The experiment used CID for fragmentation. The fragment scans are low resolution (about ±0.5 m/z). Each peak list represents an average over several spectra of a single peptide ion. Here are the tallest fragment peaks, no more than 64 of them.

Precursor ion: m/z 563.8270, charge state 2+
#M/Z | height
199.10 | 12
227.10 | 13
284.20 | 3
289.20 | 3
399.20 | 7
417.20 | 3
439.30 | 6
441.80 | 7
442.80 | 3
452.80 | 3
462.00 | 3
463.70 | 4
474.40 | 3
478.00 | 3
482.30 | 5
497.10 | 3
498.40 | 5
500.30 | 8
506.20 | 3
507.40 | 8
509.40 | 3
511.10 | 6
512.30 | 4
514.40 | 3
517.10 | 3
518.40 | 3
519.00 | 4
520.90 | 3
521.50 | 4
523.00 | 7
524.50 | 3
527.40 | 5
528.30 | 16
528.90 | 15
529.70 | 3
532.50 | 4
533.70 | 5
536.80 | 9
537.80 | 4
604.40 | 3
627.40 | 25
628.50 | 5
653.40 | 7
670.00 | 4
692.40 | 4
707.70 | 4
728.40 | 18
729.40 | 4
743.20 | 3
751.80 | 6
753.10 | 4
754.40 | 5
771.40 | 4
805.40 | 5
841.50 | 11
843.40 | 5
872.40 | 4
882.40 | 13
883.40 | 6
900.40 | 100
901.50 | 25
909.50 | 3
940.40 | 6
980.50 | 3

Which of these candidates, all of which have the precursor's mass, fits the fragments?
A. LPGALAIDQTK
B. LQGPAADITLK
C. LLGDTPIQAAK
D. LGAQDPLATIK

C
Matched b and y ions stand at 5 for A, 6 for B, 13 for C and 3 for D.

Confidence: firm
Annotation: a2 at 199.10, b2 at 227.10, b3 at 284.20, y3 at 289.20, y4 at 417.20, b5-H2O at 482.30, b5 at 500.30, y10++ at 507.40, y6 at 627.40, y6 iso1 at 628.50, b7-H2O at 692.40, y7 at 728.40, y7 iso1 at 729.40, y8 at 843.40, y9-H2O at 882.40, y9 at 900.40, y9 iso1 at 901.50, b9 at 909.50, b10 at 980.50